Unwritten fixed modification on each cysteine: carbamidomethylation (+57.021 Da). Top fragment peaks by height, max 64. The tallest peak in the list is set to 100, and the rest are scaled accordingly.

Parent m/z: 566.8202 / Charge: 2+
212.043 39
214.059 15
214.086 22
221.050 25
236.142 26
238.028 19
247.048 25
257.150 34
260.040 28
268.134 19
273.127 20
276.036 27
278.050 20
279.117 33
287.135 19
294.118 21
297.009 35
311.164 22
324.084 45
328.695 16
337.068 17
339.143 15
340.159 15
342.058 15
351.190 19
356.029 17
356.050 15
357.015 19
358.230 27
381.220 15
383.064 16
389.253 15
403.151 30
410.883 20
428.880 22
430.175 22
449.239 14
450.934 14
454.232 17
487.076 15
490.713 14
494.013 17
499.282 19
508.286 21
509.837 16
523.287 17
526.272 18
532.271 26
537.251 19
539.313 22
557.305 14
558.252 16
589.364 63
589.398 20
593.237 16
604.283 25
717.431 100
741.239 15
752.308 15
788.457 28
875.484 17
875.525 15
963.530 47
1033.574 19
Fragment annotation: 389.253 is y3 +ITR, 589.364 is y5 +IS, 717.431 is y6 +Q, 788.457 is y7 +A, 875.484 is y8 +S, 1033.574 is y10 +AS, 508.286 is y10-18^2+, 526.272 is b6-18
Proposed peptide: VASSAQISITR
Assignment confidence: 99%
Modifications: none
Chemical formula: C47H85N15O17
Theoretical neutral mass: 1131.6248 Da
Bonds covered: 6 of 10
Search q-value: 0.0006
Taxon: Saccharomyces cerevisiae
Measured neutral mass: 1131.626 Da

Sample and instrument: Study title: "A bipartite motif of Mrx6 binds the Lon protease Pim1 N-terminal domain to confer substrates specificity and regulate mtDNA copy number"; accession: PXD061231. Species: Saccharomyces cerevisiae. Sample conditions: material: mitochondria. Peptides were generated by digestion with trypsin. The data come from impact II. Charge deconvolution was applied to those fragments whose charge was readable.